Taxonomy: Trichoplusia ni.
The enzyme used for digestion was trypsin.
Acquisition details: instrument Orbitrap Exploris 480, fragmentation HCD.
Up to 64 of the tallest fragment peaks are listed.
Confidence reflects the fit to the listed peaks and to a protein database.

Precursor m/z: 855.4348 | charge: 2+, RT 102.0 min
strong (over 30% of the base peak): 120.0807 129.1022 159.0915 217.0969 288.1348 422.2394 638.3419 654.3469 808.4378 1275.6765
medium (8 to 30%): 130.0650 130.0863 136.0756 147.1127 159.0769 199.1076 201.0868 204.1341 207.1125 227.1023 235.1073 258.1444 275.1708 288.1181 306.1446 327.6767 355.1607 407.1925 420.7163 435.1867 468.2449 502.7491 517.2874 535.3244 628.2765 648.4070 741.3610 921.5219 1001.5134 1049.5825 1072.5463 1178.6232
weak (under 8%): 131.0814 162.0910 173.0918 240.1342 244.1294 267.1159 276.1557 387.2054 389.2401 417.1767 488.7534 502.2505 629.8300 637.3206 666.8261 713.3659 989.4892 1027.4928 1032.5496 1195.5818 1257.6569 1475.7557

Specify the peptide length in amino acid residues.
15 amino acid residues.

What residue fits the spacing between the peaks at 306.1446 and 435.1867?
It works out to 129.0421, which fits glutamate (E) (residue mass 129.0426).

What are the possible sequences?
FSAEPEQLC(cam)LIFAGK (confident, 99%)

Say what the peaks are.
120.0807 is imm F, 129.1022 is y1-H2O, 130.0863 is y1-NH3, 131.0814 is SA-CO internal, 147.1127 is y1, 159.0769 is SA internal, 173.0918 is AE-CO internal, 199.1076 is EP-CO internal, 201.0868 is AE internal, 204.1341 is y2, 207.1125 is a2, 217.0969 is b2-H2O, 227.1023 is EP internal, 235.1073 is b2, 258.1444 is y3-NH3, 275.1708 is y3, 288.1181 is SAE internal, 288.1348 is b3-H2O, 306.1446 is b3, 355.1607 is PEQ internal, 387.2054 is LC(cam)L internal, 407.1925 is a4, 417.1767 is b4-H2O, 422.2394 is y4, 435.1867 is b4, 468.2449 is PEQL internal, 535.3244 is y5, 628.2765 is PEQLC(cam) internal, 629.8300 is y11-NH3^2, 638.3419 is y11^2, 648.4070 is y6, 741.3610 is PEQLC(cam)L internal, 808.4378 is y7, 921.5219 is y8, 1032.5496 is y9-NH3, 1049.5825 is y9, 1178.6232 is y10, 1257.6569 is y11-H2O, 1275.6765 is y11, 1475.7557 is y13

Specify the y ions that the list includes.
y1, y2, y3, y4, y5, y6, y7, y8, y9, y10, y11 and y13.